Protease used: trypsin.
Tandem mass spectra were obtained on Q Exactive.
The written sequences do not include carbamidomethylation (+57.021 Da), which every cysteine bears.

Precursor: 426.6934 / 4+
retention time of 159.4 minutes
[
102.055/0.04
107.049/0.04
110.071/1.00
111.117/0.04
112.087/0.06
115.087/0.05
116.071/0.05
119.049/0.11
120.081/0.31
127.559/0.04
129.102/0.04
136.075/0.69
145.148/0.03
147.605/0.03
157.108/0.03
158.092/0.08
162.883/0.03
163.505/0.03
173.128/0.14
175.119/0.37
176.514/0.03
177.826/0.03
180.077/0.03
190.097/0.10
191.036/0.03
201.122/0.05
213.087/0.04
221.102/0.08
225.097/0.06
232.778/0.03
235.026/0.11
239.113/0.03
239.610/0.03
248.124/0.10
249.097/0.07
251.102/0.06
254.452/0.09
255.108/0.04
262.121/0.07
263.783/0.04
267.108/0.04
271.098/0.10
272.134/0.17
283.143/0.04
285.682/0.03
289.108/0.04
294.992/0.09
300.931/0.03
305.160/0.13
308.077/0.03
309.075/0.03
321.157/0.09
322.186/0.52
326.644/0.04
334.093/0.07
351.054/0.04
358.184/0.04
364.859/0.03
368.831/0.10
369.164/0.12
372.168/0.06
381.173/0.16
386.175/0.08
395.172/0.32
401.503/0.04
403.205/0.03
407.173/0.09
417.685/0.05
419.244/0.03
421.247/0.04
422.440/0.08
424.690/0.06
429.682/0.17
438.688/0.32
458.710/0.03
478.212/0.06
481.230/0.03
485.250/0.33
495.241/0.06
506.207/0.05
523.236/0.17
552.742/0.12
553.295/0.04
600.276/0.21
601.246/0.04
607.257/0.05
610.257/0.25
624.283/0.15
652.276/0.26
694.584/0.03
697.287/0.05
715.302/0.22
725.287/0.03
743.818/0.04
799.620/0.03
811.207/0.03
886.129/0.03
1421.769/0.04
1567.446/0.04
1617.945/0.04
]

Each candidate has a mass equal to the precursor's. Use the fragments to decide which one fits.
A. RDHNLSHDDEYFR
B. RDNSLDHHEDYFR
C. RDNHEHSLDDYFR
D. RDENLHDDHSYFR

Choice C (RDNHEHSLDDYFR).

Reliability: very high
Assigned peaks:
- 102.06: immonium E
- 110.07: immonium H
- 112.09: immonium R-NH3
- 120.08: immonium F
- 136.08: immonium Y
- 157.11: y1-H2O
- 158.09: y1-NH3
- 173.13: int SL-CO
- 175.12: y1
- 201.12: int SL
- 225.10: int HS
- 239.11: int HE-CO
- 249.10: int HE-H2O
- 255.11: b2-NH3
- 262.12: b4++
- 263.78: b6+++
- 267.11: int HE
- 272.13: b2
- 305.16: y2-NH3
- 322.19: y2
- 326.64: b5++
- 358.18: a3
- 368.83: b9+++
- 369.16: b9+++ isotope
- 386.18: b3
- 395.17: b6++
- 407.17: b10+++
- 422.44: parent-NH3++++
- 429.68: b7-H2O++
- 438.69: b7++
- 478.21: y11+++
- 485.25: y3
- 495.24: a4
- 506.21: b4-NH3
- 523.24: b4
- 552.74: b9++
- 600.28: y4
- 601.25: b10-H2O++
- 610.26: b10++
- 624.28: a5
- 652.28: b5
- 697.29: y5-H2O
- 715.30: y5